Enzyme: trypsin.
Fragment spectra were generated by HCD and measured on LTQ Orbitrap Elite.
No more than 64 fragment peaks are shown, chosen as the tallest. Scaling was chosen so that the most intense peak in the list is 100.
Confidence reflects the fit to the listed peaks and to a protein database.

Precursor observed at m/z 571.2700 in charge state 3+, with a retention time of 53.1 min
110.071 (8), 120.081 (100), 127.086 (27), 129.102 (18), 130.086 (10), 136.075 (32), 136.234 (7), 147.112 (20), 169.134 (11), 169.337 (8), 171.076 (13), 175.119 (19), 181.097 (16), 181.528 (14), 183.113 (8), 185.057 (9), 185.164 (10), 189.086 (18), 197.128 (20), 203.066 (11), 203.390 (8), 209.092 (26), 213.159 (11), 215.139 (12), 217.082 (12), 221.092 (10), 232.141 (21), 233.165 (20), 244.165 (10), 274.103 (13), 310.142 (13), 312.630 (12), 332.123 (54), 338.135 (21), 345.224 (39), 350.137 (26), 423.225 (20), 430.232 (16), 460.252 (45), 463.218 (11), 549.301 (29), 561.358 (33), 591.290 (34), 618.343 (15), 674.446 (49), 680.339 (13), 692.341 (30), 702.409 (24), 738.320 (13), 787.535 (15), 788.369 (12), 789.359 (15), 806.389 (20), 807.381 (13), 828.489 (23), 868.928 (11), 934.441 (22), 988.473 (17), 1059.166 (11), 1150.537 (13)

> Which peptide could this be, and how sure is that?
1) DSFIVSEGANTMDIGR | 99%

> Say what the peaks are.
- y1, 175.12
- y2, 232.14
- y3, 345.22
- y4, 460.25
- y5, 591.29
- y6, 692.34
- y7, 806.39
- y9, 934.44
- b2, 203.07
- b3, 350.14
- b4, 463.22
- y7-H2O, 788.37
- y7-NH3, 789.36
- b2-H2O, 185.06
- b3-H2O, 332.12
- IV-CO internal, 185.16
- SE-CO internal, 189.09
- IV internal, 213.16
- SE internal, 217.08
- SEG internal, 274.10
- Imm-F, 120.08

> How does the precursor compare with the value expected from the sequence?
Theoretical m/z 571.2700; mass error -0.1 ppm.

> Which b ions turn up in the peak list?
b2, b3 and b4.

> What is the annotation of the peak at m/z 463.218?
The signal at m/z 463.218 corresponds to b4, namely the first 4 residues (DSFI), charge 1+.